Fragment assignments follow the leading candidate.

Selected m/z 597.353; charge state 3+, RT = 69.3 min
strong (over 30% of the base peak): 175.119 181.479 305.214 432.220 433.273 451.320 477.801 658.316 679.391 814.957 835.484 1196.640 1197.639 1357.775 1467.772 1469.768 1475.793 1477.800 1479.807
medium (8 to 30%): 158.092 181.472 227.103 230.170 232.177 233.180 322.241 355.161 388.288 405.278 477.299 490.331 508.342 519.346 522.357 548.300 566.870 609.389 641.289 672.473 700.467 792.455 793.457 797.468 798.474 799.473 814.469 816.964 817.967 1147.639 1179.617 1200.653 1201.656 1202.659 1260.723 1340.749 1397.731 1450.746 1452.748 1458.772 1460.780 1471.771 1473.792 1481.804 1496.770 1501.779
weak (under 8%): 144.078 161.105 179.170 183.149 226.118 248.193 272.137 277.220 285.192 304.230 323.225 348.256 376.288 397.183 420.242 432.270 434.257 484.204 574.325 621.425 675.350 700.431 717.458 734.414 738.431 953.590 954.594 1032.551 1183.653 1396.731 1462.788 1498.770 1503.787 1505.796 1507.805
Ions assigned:
mz,ion
1357.775,y9
433.273,b1
679.391,y9++
305.214,tag ion
658.316,y5
175.119,y1
432.220,y3
405.278,a1
1147.639,y7
641.289,y5-NH3
700.467,internal PLGK(tmtpro)
566.870,b5++
1340.749,y9-NH3
158.092,y1-NH3
355.161,internal PEQ
1260.723,y8
484.204,internal PEQE
700.431,b4
574.325,y7++
Proposed sequence: (tmtpro)-QPLGK(tmtpro)PEQER (0.99)
Calculated monoisotopic mass: 1789.0343 Da; Bonds covered: 7 of 9; Observed mass: 1789.037 Da; Order not fixed by the main ion series: P6-E7, Q8-E9

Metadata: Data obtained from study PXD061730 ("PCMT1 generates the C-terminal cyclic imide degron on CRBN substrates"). The study covers Homo sapiens and Mus musculus. The study tests whether the enzyme PCMT1 forms the C-terminal cyclic imide degron recognised by cereblon (CRBN), and how PCMT1 and CRBN regulate substrates such as GLUL and PPA1. The deposited runs are high-pH fractions of one TMT-multiplexed proteome of hippocampus from wild-type and Crbn knockout mice, with 4 mice per genotype. Experimental condition: run type: fraction series; material: hippocampus; tmt channels: wild type and Crbn knockout mice (4 each); fraction: 7. Proteins were proteolysed with trypsin. The spectra come from Orbitrap Eclipse, and fragmentation was by HCD.